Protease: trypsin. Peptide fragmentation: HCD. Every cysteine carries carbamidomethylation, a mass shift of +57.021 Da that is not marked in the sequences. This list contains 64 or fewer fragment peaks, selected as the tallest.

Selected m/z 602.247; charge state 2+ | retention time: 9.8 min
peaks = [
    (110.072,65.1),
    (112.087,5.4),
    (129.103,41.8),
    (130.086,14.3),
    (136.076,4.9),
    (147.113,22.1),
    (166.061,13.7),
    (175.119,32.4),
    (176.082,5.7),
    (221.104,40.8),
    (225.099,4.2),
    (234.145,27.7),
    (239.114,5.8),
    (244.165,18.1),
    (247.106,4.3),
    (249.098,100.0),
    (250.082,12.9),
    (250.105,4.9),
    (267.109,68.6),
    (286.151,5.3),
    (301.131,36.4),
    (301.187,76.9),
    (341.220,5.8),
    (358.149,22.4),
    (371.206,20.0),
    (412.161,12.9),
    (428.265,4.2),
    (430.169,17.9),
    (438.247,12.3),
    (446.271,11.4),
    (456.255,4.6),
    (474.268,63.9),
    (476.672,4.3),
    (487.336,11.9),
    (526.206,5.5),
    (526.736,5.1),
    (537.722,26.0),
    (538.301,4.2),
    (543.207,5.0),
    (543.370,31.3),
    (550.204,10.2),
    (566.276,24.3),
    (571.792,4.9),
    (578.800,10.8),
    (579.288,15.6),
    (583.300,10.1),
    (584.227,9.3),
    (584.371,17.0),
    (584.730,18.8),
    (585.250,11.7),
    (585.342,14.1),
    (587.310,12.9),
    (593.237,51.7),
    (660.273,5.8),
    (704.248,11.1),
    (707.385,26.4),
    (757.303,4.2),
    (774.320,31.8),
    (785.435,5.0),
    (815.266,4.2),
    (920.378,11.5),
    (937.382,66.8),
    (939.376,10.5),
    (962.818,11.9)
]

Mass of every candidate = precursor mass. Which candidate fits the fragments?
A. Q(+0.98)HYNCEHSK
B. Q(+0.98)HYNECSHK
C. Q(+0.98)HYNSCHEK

Q(+0.98)HYNCEHSK, option A. Totals of matched b and y ions: 10 for A, 8 for B and 7 for C.

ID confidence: very high
Identified fragments:
m/z 110.07: imm. H
m/z 129.10: y1-18
m/z 130.09: y1-17
m/z 136.08: imm. Y
m/z 147.11: y1
m/z 225.10: internal HS
m/z 234.15: y2
m/z 239.11: a2
m/z 249.10: b2-18
m/z 250.08: b2-17
m/z 267.11: b2
m/z 301.13: internal HY
m/z 371.21: y3
m/z 412.16: b3-18
m/z 430.17: b3
m/z 476.67: b7-18^2
m/z 526.21: b4-18
m/z 537.72: y8^2
m/z 593.24: precursor-18^2
m/z 660.27: y5
m/z 704.25: b5
m/z 757.30: y6-17
m/z 774.32: y6
m/z 815.27: b6-18
m/z 937.38: y7